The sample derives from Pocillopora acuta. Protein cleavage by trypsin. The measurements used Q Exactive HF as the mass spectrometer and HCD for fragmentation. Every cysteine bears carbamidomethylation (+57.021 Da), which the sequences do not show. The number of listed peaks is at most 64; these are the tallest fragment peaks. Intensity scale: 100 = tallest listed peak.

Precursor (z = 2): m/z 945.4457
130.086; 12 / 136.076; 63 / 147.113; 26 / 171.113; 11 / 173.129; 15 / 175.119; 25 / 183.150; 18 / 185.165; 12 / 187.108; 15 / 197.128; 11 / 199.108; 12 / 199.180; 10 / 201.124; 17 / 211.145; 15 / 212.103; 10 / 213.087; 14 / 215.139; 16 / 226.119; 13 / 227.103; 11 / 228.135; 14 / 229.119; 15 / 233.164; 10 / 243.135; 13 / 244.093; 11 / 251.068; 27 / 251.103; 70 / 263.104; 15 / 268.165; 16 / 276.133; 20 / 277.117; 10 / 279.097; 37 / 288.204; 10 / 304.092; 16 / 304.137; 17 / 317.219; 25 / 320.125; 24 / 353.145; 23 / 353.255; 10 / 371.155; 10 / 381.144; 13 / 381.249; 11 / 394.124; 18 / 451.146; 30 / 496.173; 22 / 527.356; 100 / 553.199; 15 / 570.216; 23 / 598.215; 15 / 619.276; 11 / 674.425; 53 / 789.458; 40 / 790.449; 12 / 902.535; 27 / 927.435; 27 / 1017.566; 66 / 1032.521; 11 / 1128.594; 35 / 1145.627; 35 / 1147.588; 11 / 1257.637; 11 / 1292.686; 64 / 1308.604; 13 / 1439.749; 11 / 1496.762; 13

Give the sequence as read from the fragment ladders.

For precursor m/z 945.4457 and charge 2+: neutral mass 1888.877 Da.

y series read C-terminus first; origin at water plus a proton (19.018):
y1 147.113: +128.095 = K
y3 317.219: +170.106 = perhaps A + V, or G + L/I (order unknown)
y5 527.356: +210.137 = perhaps L/I + P (order unknown)
y6 674.425: +147.069 = F
y7 789.458: +115.033 = D
y8 902.535: +113.077 = L/I
y9 1017.566: +115.031 = D
y10 1145.627: +128.061 = Q
y11 1292.686: +147.059 = F
y12 1439.749: +147.063 = F
From the final y ion to the whole peptide (MH+): 450.14 = an unresolved gap

b fragments, read from the N-terminus, starting with one proton (1.007):
b2 279.097: +278.090 = perhaps D + Y, or F + M, or M + M(+15.99) (order unknown)
b3 394.124: +115.027 = D
b4 451.146: +57.022 = G
b5 598.215: +147.069 = F

What the steps support is (278.090 Da)DGFFQDLDF(210.137 Da)(170.106 Da)K; they leave the rest open. Any L could be I.

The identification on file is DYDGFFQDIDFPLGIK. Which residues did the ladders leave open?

278.090: DY, 278.090 by calculation
210.137: PL, 210.137 by calculation
170.106: GI, 170.106 by calculation
Total: 1888.888 Da calculated, 1888.877 Da from the precursor.

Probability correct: 0.90
Assignments:
147.113	y1+
317.219	y3+
527.356	y5+
674.425	y6+
789.458	y7+
902.535	y8+
1017.566	y9+
1145.627	y10+
1292.686	y11+
1439.749	y12+
279.097	b2+
394.124	b3+
451.146	b4+
598.215	b5+
130.086	y1-NH3+
1128.594	y10-NH3+
251.103	a2+
570.216	a5+
171.113	internal-LG
183.150	internal-PL-CO
201.124	internal-DI-CO
211.145	internal-PL
229.119	internal-DI
244.093	internal-QD
263.104	internal-DF
268.165	internal-PLG
276.133	internal-FQ
320.125	internal-DGF
381.249	internal-PLGI
136.076	imm. Y